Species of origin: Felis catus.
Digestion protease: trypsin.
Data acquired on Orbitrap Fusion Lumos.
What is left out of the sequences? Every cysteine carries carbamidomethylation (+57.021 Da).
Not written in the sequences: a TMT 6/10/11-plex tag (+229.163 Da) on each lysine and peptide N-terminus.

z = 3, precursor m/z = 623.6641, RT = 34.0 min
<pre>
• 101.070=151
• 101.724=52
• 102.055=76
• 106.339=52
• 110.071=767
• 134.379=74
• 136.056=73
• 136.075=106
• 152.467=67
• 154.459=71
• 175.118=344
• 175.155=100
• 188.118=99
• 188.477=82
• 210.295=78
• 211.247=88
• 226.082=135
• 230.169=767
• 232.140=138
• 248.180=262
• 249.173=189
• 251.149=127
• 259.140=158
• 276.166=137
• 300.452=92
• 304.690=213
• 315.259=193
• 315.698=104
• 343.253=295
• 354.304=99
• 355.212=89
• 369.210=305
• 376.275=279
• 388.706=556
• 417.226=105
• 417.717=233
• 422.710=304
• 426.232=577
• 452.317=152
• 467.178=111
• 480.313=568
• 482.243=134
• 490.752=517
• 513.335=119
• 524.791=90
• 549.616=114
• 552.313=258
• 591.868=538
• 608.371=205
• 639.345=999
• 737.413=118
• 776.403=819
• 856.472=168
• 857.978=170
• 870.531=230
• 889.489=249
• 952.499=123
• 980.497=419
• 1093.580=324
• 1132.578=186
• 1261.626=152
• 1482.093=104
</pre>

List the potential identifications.
IHQENELHSYLTR
Posterior probability: 99%

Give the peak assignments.
639.345: y5 | 776.403: y6 | 110.071: immonium H | 230.169: tag ion | 426.232: b5^2 | 480.313: b2 | 388.706: y6^2 | 490.752: b6^2 | 980.497: b6 | 175.118: y1 | 1093.580: b7 | 369.210: b4^2 | 343.253: b1 | 552.313: y4 | 889.489: y7 | 417.717: b5-NH3^2 | 304.690: b3^2 | 608.371: b3 | 315.259: a1 | 1132.578: y9 | 259.140: y2-NH3 | 452.317: a2 | 1261.626: y10 | 101.070: immonium Q | 276.166: y2 | 482.243: b6-NH3^2 | 251.149: internal LH | 952.499: a6 | 737.413: b4 | 136.075: immonium Y | 417.226: b5-H2O^2 | 102.055: immonium E

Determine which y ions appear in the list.
y1, y2, y4, y5, y6, y7, y9 and y10.

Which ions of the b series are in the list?
b1, b2, b3, b4, b5, b6 and b7.

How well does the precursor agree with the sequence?
Calculated m/z: 623.6654; error: -2.1 ppm.